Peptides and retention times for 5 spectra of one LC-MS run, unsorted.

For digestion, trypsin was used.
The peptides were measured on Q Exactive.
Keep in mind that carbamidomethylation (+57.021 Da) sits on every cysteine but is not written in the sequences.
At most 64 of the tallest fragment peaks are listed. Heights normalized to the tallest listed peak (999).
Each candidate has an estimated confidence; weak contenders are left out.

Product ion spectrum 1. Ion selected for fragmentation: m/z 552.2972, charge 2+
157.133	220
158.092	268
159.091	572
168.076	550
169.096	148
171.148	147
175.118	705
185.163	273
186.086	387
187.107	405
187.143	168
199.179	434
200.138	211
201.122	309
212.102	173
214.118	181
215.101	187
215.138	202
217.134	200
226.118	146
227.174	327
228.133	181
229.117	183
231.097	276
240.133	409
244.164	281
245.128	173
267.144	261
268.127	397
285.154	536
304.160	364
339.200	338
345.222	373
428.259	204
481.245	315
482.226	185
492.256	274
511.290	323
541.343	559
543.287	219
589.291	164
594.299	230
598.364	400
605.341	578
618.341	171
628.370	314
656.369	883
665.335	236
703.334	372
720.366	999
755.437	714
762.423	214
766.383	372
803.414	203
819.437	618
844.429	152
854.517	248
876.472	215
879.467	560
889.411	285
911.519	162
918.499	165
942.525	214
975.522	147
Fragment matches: y1 (175.118); y3 (345.222); y4 (492.256); y5 (605.341); y6 (720.366); y7 (819.437); y8 (918.499); y9 (975.522); b2 (186.086); b3 (285.154); y4-CH4SO (428.259); y5-CH4SO (541.343); y6-CH4SO (656.369); y6-NH3 (703.334); y7-CH4SO (755.437); b2-H2O (168.076); b3-H2O (267.144); b3-NH3 (268.127); b5-NH3 (482.226); a2 (158.092); precursor-H2O^2+ (543.287)
What it could be:
* QGVVDLM(ox)GLR [99%]
tR = 80.6 min

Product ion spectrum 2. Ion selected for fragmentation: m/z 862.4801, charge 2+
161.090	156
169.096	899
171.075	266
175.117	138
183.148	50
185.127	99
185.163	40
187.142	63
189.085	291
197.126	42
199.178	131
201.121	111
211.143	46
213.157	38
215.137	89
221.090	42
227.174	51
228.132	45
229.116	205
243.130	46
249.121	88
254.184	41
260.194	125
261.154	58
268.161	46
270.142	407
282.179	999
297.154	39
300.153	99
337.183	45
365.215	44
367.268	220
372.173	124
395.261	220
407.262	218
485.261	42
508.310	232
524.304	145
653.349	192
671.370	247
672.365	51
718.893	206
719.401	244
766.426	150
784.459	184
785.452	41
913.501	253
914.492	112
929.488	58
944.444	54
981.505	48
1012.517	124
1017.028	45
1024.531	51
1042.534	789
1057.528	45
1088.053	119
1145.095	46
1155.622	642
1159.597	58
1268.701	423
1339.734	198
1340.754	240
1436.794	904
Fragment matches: y2 (260.194); y3 (407.262); y4 (508.310); y5 (671.370); y6 (784.459); y7 (913.501); y8 (1042.534); y9 (1155.622); y10 (1268.701); y11 (1339.734); y12 (1436.794); y12^2+ (718.893); b2 (189.085); y8-H2O (1024.531); b2-H2O (171.075); b3-H2O (270.142); a2 (161.090); internal PA (169.096); internal AL (185.127); internal VP (197.126); internal LI-CO (199.178); internal IE-CO (215.137); internal LI (227.174); internal IE (243.130); internal TF (249.121); internal VPA (268.161); internal PAL (282.179); internal IEE (372.173); internal PALI (395.261); internal PALIE (524.304); internal PALIEE (653.349); y12^2+ isotope (719.401)
What it could be:
* TSVPALIEELYTFLK [99%]
tR = 150.2 min

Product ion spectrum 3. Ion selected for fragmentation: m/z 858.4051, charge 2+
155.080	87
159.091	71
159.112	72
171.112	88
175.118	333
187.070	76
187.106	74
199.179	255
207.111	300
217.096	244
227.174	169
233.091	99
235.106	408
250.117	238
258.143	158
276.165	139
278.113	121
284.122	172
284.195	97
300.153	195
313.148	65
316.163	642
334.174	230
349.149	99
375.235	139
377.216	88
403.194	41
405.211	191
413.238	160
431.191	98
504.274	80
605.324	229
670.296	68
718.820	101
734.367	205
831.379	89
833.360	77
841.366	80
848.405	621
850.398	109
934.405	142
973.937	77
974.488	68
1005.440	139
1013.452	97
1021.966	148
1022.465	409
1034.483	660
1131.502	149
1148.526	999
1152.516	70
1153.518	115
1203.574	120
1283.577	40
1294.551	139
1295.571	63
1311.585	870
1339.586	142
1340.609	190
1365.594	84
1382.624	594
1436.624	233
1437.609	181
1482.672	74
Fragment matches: y1 (175.118); y2 (276.165); y3 (375.235); y4 (504.274); y5 (605.324); y6 (734.367); y7 (848.405); y8 (1034.483); y9 (1148.526); y10 (1311.585); y11 (1382.624); b2 (235.106); b3 (334.174); b4 (405.211); y7-NH3 (831.379); y9-NH3 (1131.502); y10-NH3 (1294.551); y11-NH3 (1365.594); b2-H2O (217.096); b3-H2O (316.163); a2 (207.111); a4 (377.216); internal SV-CO (159.112); internal VA (171.112); internal SV (187.106); internal YN-CO (250.117); internal SVA (258.143); internal YN (278.113); internal AYN (349.149); immonium W (159.091)
What it could be:
* FSVAYNWNETEVTR [99%]
tR = 98.9 min

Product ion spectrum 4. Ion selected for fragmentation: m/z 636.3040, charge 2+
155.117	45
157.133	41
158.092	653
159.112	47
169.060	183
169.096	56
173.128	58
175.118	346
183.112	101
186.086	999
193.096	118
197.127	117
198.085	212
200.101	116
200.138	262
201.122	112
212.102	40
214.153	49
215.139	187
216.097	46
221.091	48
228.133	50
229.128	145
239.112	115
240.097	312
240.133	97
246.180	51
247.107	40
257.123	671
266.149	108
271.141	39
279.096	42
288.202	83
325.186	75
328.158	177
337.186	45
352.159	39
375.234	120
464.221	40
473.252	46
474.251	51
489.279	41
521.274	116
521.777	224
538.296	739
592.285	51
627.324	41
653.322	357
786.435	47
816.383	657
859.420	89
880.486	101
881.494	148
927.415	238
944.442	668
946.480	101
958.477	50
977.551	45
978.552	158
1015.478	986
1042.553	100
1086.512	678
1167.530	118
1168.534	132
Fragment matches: y1 (175.118); y2 (288.202); y3 (375.234); y4 (538.296); y5 (653.322); y6 (816.383); y7 (944.442); y8 (1015.478); y9 (1086.512); b2 (186.086); b3 (257.123); b4 (328.158); y4-NH3 (521.274); y7-NH3 (927.415); b2-NH3 (169.060); b3-H2O (239.112); b3-NH3 (240.097); a2 (158.092); a3 (229.128); internal SL-CO (173.128); internal SL-H2O (183.112); internal AQ (200.101); internal SL (201.122); internal YD (279.096)
What it could be:
* NAAAQYDYSLR [99%]
tR = 60.3 min

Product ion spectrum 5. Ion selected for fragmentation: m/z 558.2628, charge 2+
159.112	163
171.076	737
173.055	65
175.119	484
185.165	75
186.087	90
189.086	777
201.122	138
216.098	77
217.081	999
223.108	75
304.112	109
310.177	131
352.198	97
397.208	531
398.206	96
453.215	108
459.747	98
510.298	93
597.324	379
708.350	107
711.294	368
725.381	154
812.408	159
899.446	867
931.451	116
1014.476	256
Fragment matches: y2 (310.177); y3 (397.208); y4 (510.298); y5 (597.324); y6 (725.381); y7 (812.408); y8 (899.446); y9 (1014.476); b2 (217.081); b3 (304.112); y6-NH3 (708.350); a2 (189.086); internal SL (201.122); internal SQ (216.098)
What it could be:
* TDSSQSLSYK [99%]
tR = 30.8 min